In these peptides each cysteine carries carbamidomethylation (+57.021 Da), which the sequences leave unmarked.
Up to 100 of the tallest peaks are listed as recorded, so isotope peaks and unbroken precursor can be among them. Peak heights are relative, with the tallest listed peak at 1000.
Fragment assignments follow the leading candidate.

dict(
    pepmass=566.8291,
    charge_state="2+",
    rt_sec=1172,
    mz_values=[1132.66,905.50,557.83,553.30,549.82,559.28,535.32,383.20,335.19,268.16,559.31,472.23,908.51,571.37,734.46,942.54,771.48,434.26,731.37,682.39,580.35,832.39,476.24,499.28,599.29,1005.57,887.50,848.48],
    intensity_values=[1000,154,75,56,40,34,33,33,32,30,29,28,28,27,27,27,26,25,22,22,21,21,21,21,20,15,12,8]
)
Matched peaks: 335.19 is y3 +STK, 434.26 is y4 +V, 535.32 is y5 +T, 268.16 is y5++, 848.48 is y8 +DVV, 905.50 is y9 +G, 499.28 is b5, 887.50 is y9-H2O, 383.20 is b4-NH3, 580.35 is b6-H2O, 682.39 is b7-NH3, 557.83 is parent-H2O++, 1132.66 is parent
Best hit: KVGDVVTVSTK
Confidence in the match: 0.99
Other contenders: none close
Modified residues: none | Elemental formula: C49H89N13O17 | Calculated monoisotopic mass: 1131.6499 Da | Explained intensity: 78% | Cleavages seen: 6 of 10 | Order taken from the database: K1-V2, D4-V5, S9-K11

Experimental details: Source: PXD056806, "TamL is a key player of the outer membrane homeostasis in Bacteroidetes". The specimen is from Flavobacterium johnsoniae. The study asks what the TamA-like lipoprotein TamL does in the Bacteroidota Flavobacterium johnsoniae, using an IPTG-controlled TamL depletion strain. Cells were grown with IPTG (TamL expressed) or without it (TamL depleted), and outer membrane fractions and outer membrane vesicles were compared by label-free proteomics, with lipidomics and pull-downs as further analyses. Recorded for this sample: medium: CYE medium. Cleaved with trypsin. For these measurements the instrument was timsTOF Pro.